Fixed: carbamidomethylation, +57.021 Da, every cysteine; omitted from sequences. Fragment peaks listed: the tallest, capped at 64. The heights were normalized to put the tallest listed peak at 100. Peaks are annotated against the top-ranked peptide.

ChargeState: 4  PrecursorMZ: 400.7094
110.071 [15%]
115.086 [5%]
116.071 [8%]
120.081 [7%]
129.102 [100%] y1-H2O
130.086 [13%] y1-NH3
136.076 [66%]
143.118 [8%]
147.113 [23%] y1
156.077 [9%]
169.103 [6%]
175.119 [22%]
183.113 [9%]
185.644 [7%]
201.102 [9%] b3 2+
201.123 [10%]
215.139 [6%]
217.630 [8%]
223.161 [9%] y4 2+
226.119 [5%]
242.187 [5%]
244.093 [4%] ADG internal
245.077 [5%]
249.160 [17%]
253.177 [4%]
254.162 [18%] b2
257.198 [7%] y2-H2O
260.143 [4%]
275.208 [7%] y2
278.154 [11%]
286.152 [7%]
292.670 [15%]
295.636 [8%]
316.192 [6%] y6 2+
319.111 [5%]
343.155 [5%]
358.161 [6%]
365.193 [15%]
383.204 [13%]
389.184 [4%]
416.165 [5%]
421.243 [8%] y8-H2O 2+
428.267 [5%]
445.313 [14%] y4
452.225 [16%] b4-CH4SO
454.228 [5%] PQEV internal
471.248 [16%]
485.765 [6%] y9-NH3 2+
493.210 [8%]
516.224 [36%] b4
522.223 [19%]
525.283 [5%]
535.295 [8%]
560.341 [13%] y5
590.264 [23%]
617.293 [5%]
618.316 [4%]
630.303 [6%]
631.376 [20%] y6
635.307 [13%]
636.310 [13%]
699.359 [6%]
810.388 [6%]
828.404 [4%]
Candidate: RPM[Oxidation]DPQEVADGLKK
Estimated confidence: secure
Modifications: oxidation on M3; Formula: C67H114N20O23S; Share of listed intensity explained: 40%; Order taken from the database: R1-P2, P5-V8, G11-L12

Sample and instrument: Protease used: trypsin. MS/MS on Orbitrap Exploris 480, fragmentation by HCD.